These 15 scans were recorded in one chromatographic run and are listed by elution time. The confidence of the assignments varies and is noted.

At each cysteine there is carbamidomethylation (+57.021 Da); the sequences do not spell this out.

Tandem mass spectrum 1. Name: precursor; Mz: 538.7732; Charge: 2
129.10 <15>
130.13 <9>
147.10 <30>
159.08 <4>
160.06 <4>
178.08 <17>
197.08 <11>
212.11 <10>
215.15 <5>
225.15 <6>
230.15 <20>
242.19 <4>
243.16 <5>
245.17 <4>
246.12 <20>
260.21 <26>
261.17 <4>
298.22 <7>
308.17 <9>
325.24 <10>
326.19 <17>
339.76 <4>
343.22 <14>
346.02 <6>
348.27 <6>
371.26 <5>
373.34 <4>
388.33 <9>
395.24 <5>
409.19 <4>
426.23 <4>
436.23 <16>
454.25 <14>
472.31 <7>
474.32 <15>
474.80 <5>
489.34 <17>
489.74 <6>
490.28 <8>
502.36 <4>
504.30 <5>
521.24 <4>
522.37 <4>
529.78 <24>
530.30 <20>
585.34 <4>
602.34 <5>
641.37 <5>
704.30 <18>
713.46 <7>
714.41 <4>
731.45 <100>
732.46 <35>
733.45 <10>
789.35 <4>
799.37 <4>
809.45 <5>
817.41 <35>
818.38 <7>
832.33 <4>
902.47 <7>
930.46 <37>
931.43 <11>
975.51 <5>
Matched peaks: 147.10 -> y(1), 260.21 -> y(2), 373.34 -> y(3), 502.36 -> y(4), 474.32 -> y(7)(2+), 704.30 -> b(5), 817.41 -> b(6), 930.46 -> b(7), 129.10 -> y(1)-H2O, 242.19 -> y(2)-H2O, 799.37 -> b(6)-H2O, 789.35 -> a(6), 902.47 -> a(7), 529.78 -> prec-H2O(2+), 818.38 -> b(6) M+1, 931.43 -> b(7) M+1
Proposed peptides:
1. ECREEILK (confidence 0.85)
2. none of these (confidence 0.15)
Calculated mass: 1075.5332 Da
Intensity explained: 33%
Cleavages seen: 5 of 7
Stretches of unproven order: C2-E4

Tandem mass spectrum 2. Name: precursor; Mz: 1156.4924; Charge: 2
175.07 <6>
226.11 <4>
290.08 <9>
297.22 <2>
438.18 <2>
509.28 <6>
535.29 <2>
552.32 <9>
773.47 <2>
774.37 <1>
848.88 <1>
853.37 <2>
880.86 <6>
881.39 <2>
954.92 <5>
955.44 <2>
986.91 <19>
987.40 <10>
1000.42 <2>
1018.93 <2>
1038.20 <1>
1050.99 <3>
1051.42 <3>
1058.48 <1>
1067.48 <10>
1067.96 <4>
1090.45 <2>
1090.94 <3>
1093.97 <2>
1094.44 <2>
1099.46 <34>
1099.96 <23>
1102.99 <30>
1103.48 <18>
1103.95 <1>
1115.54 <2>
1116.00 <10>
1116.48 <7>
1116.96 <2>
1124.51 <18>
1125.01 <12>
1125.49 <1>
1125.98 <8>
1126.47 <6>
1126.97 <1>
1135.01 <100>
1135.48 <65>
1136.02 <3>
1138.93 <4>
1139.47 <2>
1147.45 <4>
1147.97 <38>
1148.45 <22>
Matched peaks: 175.07 -> y(1), 290.08 -> y(2), 880.86 -> y(19)(2+), 986.91 -> y(21)(2+), 1050.99 -> y(22)(2+), 1099.46 -> y(23)(2+), 552.32 -> b(5), 1148.45 -> prec-NH3(2+)
Proposed peptides:
1. (carb)-APKPDGPGGGPGGSHM(ox)GGNYGDDR (confidence 0.35)
2. none of these (confidence 0.65)

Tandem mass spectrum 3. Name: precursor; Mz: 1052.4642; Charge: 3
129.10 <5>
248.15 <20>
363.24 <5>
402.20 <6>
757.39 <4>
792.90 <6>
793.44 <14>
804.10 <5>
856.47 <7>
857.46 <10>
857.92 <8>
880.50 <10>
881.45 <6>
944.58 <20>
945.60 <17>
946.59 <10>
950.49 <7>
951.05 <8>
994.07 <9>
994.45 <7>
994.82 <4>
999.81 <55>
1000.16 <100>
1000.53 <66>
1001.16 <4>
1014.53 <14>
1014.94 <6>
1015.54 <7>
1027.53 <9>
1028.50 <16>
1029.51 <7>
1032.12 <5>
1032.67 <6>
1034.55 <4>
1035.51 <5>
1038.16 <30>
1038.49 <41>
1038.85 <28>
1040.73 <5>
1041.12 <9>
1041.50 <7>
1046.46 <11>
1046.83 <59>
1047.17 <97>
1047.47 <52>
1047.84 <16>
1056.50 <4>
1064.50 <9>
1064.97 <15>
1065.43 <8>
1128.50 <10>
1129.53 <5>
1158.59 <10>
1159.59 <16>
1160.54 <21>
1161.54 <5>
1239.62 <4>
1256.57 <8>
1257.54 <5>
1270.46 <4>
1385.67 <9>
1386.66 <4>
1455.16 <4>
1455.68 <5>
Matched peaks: none made
Proposed peptides: no confident match

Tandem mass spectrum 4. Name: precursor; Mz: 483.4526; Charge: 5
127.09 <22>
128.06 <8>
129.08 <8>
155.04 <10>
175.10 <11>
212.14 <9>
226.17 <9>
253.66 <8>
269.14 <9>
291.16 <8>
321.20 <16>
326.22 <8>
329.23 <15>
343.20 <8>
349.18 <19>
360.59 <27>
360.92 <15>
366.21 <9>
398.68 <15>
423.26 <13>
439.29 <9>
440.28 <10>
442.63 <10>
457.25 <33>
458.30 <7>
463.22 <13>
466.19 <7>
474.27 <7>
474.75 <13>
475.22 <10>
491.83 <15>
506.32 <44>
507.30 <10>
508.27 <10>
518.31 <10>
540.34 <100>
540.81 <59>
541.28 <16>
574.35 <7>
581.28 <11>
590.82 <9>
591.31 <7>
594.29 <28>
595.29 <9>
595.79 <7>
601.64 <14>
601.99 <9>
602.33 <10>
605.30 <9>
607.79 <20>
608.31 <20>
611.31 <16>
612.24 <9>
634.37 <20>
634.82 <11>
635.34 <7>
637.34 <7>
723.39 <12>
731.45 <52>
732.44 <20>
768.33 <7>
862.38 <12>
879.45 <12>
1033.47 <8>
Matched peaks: 506.32 -> y(4), 253.66 -> y(4)(2+), 634.37 -> y(5), 731.45 -> y(6), 366.21 -> y(6)(2+), 491.83 -> y(9)(2+), 540.34 -> y(10)(2+), 590.82 -> y(11)(2+), 634.82 -> y(12)(2+), 601.99 -> y(19)(3+), 329.23 -> b(3), 611.31 -> b(6), 879.45 -> b(10), 440.28 -> b(10)(2+), 1033.47 -> b(12), 466.19 -> b(5)-NH3, 862.38 -> b(10)-NH3, 508.27 -> b(12)-H2O(2+), 608.31 -> b(14)-H2O(2+), 175.10 -> y(1) or b(1), 594.29 -> b(6)-NH3 or b(20)(3+), 507.30 -> y(4) M+1, 732.44 -> y(6) M+1
Proposed peptides:
1. (carb)-MPGGPKPGGGPGLSTPGGHPKPPHR (confidence 0.80)
2. MPGGPK(carb)PGGGPGLSTPGGHPKPPHR (confidence 0.05)
Positional isomers that this scan does not fully resolve.
Species: Homo sapiens

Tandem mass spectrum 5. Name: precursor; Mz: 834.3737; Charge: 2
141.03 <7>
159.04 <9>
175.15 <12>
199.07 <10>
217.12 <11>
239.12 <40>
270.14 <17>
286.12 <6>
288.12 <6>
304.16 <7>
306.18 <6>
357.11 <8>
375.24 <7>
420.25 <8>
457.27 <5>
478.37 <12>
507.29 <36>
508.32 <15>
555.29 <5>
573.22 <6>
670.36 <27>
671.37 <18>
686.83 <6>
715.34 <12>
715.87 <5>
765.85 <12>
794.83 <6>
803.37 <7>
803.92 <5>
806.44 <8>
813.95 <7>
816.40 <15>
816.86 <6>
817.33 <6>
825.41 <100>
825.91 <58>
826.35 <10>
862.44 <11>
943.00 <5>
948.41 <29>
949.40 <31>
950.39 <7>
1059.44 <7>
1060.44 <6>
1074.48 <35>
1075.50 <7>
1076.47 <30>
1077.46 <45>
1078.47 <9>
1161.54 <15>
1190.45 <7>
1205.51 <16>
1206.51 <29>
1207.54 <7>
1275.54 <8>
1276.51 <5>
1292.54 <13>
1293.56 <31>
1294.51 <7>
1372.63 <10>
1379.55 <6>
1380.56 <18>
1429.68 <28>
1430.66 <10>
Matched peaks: 175.15 -> y(1), 478.37 -> y(4), 862.44 -> y(8), 1074.48 -> y(10), 1161.54 -> y(11), 1275.54 -> y(12), 1372.63 -> y(13), 686.83 -> y(13)(2+), 1429.68 -> y(14), 715.34 -> y(14)(2+), 765.85 -> y(15)(2+), 239.12 -> b(2), 507.29 -> b(5), 806.44 -> b(8), 1075.50 -> b(11), 1190.45 -> b(12), 375.24 -> b(4)-H2O, 825.41 -> prec-H2O(2+), 508.32 -> b(5) M+1, 1276.51 -> y(12) M+1, 1430.66 -> y(14) M+1
Proposed peptides:
1. HTGPNSPDTAN(-nh3)DGFVR (confidence 0.70)
2. none of these (confidence 0.30)

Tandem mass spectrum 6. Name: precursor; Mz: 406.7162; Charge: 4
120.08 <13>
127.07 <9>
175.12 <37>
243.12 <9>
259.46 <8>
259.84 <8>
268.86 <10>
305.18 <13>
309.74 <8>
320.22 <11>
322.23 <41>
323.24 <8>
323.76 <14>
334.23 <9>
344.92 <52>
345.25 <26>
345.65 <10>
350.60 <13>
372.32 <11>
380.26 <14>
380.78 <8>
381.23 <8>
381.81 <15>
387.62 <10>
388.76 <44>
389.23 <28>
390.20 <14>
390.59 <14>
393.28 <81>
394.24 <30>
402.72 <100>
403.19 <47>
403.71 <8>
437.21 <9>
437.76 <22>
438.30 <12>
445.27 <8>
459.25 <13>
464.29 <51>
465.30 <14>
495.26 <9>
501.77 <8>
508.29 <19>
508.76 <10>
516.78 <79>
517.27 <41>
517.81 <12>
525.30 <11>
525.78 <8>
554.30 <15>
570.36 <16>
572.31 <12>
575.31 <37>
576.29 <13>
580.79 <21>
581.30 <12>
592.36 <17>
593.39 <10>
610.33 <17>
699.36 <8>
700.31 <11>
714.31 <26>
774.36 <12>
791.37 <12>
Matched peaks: 175.12 -> y(1), 322.23 -> y(2), 393.28 -> y(3), 464.29 -> y(4), 592.36 -> y(5), 334.23 -> b(5)(2+), 402.72 -> b(6)(2+), 459.25 -> b(7)(2+), 516.78 -> b(8)(2+), 344.92 -> b(8)(3+), 580.79 -> b(9)(2+), 305.18 -> y(2)-NH3, 575.31 -> y(5)-NH3, 120.08 -> imm(F), 394.24 -> y(3) M+1, 465.30 -> y(4) M+1, 576.29 -> y(5)-NH3 M+1
Proposed peptides:
1. (carb)-DRRPVHLDQAAFR (confidence 0.70)
2. none of these (confidence 0.30)

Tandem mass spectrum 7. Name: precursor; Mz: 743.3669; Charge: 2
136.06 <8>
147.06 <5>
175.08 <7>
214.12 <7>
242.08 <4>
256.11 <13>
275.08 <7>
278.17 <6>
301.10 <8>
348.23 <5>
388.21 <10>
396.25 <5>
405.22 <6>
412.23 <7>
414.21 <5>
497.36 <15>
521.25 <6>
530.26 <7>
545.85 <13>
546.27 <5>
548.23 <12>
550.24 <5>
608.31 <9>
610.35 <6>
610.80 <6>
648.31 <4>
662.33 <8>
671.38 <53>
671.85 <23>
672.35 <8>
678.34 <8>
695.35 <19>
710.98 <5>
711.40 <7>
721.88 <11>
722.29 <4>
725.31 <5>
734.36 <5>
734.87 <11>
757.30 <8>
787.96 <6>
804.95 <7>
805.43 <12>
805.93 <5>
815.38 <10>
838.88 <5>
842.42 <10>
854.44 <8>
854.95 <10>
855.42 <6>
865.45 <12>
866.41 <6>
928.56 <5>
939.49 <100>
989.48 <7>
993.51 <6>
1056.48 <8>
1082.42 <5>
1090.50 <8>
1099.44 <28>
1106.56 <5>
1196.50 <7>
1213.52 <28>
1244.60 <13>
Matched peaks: 175.08 -> y(1), 678.34 -> y(6), 815.38 -> y(7), 928.56 -> y(8), 1056.48 -> y(9), 671.38 -> b(6), 865.45 -> b(8), 412.23 -> b(4)-H2O, 530.26 -> a(5), 734.36 -> prec-H2O(2+), 866.41 -> b(8) M+1
Proposed peptides:
1. (carb)-VTSVQIHGTSEER (confidence 0.85)
2. none of these (confidence 0.15)
Calculated mass: 1484.7219 Da
Intensity explained: 19%
Cleavages seen: 6 of 12
Species: Homo sapiens
Stretches of unproven order: V1-V4, T9-E12

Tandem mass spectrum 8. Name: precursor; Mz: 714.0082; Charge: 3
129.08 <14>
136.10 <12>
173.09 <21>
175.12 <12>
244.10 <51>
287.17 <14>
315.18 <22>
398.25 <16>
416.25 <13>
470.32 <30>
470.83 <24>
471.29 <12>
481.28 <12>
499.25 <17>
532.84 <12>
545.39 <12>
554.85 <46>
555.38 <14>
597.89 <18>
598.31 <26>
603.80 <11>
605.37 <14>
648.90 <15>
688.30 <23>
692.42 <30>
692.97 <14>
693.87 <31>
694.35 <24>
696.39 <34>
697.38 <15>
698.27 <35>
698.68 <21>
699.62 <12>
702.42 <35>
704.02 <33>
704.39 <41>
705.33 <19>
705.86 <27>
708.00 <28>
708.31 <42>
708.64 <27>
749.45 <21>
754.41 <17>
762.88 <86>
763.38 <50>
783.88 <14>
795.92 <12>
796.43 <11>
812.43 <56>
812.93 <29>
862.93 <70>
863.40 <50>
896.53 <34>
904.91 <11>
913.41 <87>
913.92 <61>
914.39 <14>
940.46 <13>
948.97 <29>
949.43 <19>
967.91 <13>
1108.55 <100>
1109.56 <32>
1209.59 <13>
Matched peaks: 175.12 -> y(1), 545.39 -> y(5), 692.42 -> y(6), 749.45 -> y(7), 896.53 -> y(8), 1108.55 -> y(10), 554.85 -> y(10)(2+), 1209.59 -> y(11), 605.37 -> y(11)(2+), 648.90 -> y(12)(2+), 705.86 -> y(13)(2+), 762.88 -> y(14)(2+), 812.43 -> y(15)(2+), 862.93 -> y(16)(2+), 913.41 -> y(17)(2+), 948.97 -> y(18)(2+), 173.09 -> b(2), 244.10 -> b(3), 315.18 -> b(4), 416.25 -> b(5), 696.39 -> b(14)(2+), 470.32 -> y(4)-H2O, 499.25 -> b(6)-H2O, 598.31 -> b(7)-H2O, 287.17 -> a(4), 398.25 -> b(5)-H2O or y(11)-H2O(3+), 708.31 -> prec-H2O(3+), 1109.56 -> y(10) M+1
Proposed peptides:
1. GDAATTVNNSTPDFGFGGQKR (confidence 0.99)
Calculated mass: 2138.9981 Da
Intensity explained: 55%
Cleavages seen: 15 of 20
Species: Homo sapiens
Stretches of unproven order: G1-D2, P12-D13, G17-K20

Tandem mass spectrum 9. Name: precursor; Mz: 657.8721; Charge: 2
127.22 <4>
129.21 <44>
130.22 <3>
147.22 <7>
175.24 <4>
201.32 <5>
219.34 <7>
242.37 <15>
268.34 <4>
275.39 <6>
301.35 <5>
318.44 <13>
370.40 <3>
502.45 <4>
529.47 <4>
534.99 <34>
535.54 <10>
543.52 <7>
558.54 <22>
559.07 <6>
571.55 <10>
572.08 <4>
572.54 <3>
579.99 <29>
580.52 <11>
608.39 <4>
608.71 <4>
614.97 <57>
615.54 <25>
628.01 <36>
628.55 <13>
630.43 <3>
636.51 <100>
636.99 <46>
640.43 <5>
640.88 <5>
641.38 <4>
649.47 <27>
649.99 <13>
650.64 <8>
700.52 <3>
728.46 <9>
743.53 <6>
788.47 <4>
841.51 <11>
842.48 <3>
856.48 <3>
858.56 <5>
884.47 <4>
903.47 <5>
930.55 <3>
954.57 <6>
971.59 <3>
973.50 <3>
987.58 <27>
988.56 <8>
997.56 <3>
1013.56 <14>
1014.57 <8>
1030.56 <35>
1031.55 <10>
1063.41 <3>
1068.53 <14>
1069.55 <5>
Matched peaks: none made
Proposed peptides: no reliable match

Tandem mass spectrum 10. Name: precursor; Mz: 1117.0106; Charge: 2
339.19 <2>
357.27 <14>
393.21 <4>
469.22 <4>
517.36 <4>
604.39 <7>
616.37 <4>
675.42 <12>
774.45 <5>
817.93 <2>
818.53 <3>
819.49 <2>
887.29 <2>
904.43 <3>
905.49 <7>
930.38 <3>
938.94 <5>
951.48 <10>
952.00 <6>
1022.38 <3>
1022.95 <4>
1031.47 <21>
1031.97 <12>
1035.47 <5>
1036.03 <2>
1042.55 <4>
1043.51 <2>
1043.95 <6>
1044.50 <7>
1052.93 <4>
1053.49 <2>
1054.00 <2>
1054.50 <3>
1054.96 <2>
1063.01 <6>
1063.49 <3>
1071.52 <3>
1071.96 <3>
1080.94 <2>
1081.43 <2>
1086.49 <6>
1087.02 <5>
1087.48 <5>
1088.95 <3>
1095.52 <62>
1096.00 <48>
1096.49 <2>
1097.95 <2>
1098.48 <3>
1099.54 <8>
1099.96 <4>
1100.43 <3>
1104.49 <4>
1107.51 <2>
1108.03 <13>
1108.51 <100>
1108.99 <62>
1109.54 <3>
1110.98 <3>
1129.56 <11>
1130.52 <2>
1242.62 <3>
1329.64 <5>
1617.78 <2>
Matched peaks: 357.27 -> y(3), 517.36 -> y(4), 604.39 -> y(5), 675.42 -> y(6), 774.45 -> y(7), 905.49 -> y(8), 1042.55 -> y(9), 1129.56 -> y(10), 1242.62 -> y(11), 1329.64 -> y(12), 1617.78 -> y(14), 951.48 -> y(16)(2+), 1031.47 -> y(17)(2+), 469.22 -> b(3), 616.37 -> b(4), 904.43 -> b(6), 1104.49 -> b(8), 339.19 -> y(3)-H2O, 887.29 -> b(6)-NH3, 1086.49 -> b(8)-H2O, 1108.03 -> prec-H2O(2+), 1108.99 -> prec-NH3(2+), 1043.51 -> y(9) M+1, 1130.52 -> y(10) M+1
Proposed peptides:
1. (carb)-KCHFCQSISHMVASCPLK (confidence 0.50)
2. K(carb)CHFCQSISHMVASCPLK (confidence 0.35)
Positional isomers that this scan does not fully resolve.
Species: Homo sapiens

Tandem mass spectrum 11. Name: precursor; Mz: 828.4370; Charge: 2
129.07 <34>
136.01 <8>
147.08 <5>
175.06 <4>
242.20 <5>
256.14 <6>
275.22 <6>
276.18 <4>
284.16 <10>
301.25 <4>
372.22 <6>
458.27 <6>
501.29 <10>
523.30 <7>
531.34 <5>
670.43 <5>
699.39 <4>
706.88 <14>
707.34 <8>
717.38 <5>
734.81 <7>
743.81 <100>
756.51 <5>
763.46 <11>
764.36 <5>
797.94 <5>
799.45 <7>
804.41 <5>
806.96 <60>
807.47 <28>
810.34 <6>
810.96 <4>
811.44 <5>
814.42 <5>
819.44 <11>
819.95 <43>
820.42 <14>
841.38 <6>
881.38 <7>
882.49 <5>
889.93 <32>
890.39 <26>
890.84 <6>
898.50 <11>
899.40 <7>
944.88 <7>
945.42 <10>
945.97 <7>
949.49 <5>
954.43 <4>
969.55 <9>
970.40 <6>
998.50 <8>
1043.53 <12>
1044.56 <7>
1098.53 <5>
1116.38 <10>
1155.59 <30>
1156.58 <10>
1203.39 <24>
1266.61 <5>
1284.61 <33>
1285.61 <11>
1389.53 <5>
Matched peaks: 147.08 -> y(1), 275.22 -> y(2), 523.30 -> y(4), 670.43 -> y(5), 799.45 -> y(6), 898.50 -> y(7), 969.55 -> y(8), 1098.53 -> y(9), 1155.59 -> y(10), 1284.61 -> y(11), 706.88 -> y(12)(2+), 763.46 -> y(13)(2+), 372.22 -> b(3), 501.29 -> b(4), 129.07 -> y(1)-H2O, 881.38 -> y(7)-NH3, 1266.61 -> y(11)-H2O, 1116.38 -> b(10)-NH3, 819.44 -> prec-H2O(2+), 820.42 -> prec-NH3(2+), 899.40 -> y(7) M+1, 970.40 -> y(8) M+1, 1156.58 -> y(10) M+1, 1285.61 -> y(11) M+1
Proposed peptides:
1. (carb)-SLKEGEAVEFTFKK (confidence 0.85)
2. none of these (confidence 0.15)
Calculated mass: 1654.8566 Da
Intensity explained: 35%
Cleavages seen: 12 of 13
Species: Homo sapiens
Stretches of unproven order: T11-F12

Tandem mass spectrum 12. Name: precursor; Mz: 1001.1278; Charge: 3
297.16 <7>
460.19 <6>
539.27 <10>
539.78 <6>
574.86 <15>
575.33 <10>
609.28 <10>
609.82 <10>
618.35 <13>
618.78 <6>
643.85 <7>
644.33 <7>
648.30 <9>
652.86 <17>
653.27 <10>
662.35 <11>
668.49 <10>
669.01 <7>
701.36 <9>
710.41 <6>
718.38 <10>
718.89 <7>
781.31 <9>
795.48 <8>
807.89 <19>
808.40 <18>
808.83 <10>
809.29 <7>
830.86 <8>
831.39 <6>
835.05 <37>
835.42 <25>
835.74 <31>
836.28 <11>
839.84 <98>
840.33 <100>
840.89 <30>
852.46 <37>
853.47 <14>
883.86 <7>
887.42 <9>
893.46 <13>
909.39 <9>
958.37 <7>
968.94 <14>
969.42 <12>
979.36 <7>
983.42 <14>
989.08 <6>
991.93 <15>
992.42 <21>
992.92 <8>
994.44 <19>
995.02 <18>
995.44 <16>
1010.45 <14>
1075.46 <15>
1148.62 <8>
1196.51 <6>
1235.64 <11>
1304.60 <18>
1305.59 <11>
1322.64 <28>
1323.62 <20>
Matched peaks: 701.36 -> y(5), 887.42 -> y(6), 958.37 -> y(7), 840.33 -> y(13)(2+), 883.86 -> y(14)(2+), 1075.46 -> y(18)(2+), 781.31 -> b(8), 852.46 -> b(9), 1148.62 -> b(12), 574.86 -> b(12)(2+), 1235.64 -> b(13), 618.35 -> b(13)(2+), 1322.64 -> b(14), 835.42 -> b(9)-NH3, 609.28 -> b(13)-H2O(2+), 1304.60 -> b(14)-H2O, 652.86 -> b(14)-H2O(2+), 995.02 -> prec-H2O(3+), 853.47 -> b(9) M+1, 1305.59 -> b(14)-H2O M+1, 1323.62 -> b(14) M+1
Proposed peptides:
1. KQSHAASAAPQASSPPDYTM(ox)AWAEYYR picked at isotope +1 (confidence 0.85)
2. none of these (confidence 0.15)
Calculated mass: 2999.3508 Da
Intensity explained: 40%
Cleavages seen: 8 of 26
Species: Homo sapiens
Stretches of unproven order: K1-A8, P10-A12, P15-M20, A23-R27

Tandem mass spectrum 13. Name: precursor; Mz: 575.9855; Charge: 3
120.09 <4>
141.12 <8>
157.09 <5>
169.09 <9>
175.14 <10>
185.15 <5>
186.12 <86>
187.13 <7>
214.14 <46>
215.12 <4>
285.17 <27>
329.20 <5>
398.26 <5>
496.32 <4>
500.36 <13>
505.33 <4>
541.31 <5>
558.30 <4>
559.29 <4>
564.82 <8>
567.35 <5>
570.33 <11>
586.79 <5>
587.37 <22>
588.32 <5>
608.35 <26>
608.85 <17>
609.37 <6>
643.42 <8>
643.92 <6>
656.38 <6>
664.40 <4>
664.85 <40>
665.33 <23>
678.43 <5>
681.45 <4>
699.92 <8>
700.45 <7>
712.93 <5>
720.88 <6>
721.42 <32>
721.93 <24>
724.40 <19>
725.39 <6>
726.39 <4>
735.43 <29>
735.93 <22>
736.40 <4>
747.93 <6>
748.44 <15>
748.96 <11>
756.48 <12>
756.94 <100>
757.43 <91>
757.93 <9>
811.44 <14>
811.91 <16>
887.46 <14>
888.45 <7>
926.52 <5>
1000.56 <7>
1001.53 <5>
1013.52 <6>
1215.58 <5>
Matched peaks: 175.14 -> y(1), 500.36 -> y(4), 587.37 -> y(5), 724.40 -> y(6), 887.46 -> y(7), 1000.56 -> y(8), 564.82 -> y(9)(2+), 1215.58 -> y(10), 608.35 -> y(10)(2+), 664.85 -> y(11)(2+), 721.42 -> y(12)(2+), 756.94 -> y(13)(2+), 214.14 -> b(2), 285.17 -> b(3), 398.26 -> b(4), 157.09 -> y(1)-H2O, 747.93 -> y(13)-H2O(2+), 186.12 -> a(2), 588.32 -> y(5) M+1, 725.39 -> y(6) M+1, 888.45 -> y(7) M+1, 1001.53 -> y(8) M+1
Proposed peptides:
1. NVALLSQLYHSPAR(cit)R (confidence 0.85)
2. none of these (confidence 0.15)
Calculated mass: 1724.9322 Da
Intensity explained: 52%
Cleavages seen: 11 of 14
Species: Homo sapiens
Stretches of unproven order: N1-V2, P12-R14

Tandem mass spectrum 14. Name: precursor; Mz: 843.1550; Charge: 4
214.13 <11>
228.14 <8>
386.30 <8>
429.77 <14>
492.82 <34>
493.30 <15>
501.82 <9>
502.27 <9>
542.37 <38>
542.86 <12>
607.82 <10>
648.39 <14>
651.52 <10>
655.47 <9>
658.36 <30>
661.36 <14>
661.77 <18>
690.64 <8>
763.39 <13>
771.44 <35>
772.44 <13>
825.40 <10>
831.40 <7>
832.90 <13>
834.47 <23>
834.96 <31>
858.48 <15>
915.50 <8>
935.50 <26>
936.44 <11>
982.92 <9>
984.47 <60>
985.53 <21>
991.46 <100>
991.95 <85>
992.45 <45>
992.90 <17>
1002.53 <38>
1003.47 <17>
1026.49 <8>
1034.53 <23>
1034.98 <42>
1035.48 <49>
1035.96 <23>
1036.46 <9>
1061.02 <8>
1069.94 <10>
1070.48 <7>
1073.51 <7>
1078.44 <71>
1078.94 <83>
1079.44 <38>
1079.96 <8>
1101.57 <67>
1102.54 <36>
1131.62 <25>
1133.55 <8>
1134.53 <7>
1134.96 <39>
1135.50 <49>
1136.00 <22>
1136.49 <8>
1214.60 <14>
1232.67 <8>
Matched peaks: 648.39 -> y(6), 763.39 -> y(7), 834.47 -> y(8), 935.50 -> y(9), 1034.53 -> y(10), 1133.55 -> y(11), 991.46 -> y(19)(2+), 661.36 -> y(19)(3+), 1034.98 -> y(20)(2+), 690.64 -> y(20)(3+), 1078.94 -> y(21)(2+), 1135.50 -> y(22)(2+), 214.13 -> b(2), 658.36 -> b(6), 771.44 -> b(7), 386.30 -> b(7)(2+), 858.48 -> b(8), 429.77 -> b(8)(2+), 915.50 -> b(9), 1002.53 -> b(10), 501.82 -> b(10)(2+), 1101.57 -> b(11), 1214.60 -> b(12), 607.82 -> b(12)(2+), 651.52 -> b(13)(2+), 984.47 -> b(10)-H2O, 834.96 -> b(17)-H2O(2+), 1073.51 -> a(11), 772.44 -> b(7) M+1, 936.44 -> y(9) M+1, 1003.47 -> b(10) M+1, 1102.54 -> b(11) M+1, 1134.53 -> y(11) M+1
Proposed peptides:
1. RGSDELLSGSVLSSPNSNMSSMVVTAN(deam)GNDSKK (confidence 0.98)
Calculated mass: 3368.5824 Da
Intensity explained: 56%
Cleavages seen: 16 of 32
Species: Homo sapiens
Stretches of unproven order: R1-G2, S3-L6, P15-M22, G28-K33

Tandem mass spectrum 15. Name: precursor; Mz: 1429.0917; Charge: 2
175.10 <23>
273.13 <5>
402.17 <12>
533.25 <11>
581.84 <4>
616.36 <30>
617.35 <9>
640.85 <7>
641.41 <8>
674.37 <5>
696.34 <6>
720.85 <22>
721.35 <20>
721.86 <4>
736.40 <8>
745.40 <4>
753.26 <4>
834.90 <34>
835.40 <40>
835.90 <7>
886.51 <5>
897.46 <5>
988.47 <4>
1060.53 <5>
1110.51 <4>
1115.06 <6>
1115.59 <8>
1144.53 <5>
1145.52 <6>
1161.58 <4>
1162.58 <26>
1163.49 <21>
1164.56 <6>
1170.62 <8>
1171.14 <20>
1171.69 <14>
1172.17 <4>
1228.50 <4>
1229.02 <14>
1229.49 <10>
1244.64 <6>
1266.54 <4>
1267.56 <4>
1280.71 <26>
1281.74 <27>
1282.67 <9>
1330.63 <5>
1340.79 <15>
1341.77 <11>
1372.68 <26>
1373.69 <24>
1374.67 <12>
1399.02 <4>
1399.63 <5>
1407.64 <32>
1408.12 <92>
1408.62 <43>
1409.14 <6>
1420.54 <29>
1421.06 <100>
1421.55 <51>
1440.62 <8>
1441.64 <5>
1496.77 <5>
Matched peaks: 175.10 -> y(1), 616.36 -> y(4), 1162.58 -> y(8), 1440.62 -> y(10), 834.90 -> y(12)(2+), 1228.50 -> y(19)(2+), 402.17 -> b(4), 533.25 -> b(5), 696.34 -> b(6), 753.26 -> b(7), 1144.53 -> y(8)-H2O, 1145.52 -> y(8)-NH3, 1399.63 -> b(13)-H2O, 1421.06 -> prec-NH3(2+), 617.35 -> y(4) M+1, 1163.49 -> y(8) M+1, 1441.64 -> y(10) M+1
Proposed peptides:
1. (carb)-SAAEMYGSSFDLDYDFQRDYYDR (confidence 0.40)
2. none of these (confidence 0.60)

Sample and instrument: The specimen is from Homo sapiens. The protein sample was treated with trypsin for digestion. Acquisition: HCD on Orbitrap Fusion Lumos. Expect fragment mass errors of up to 0.5 m/z.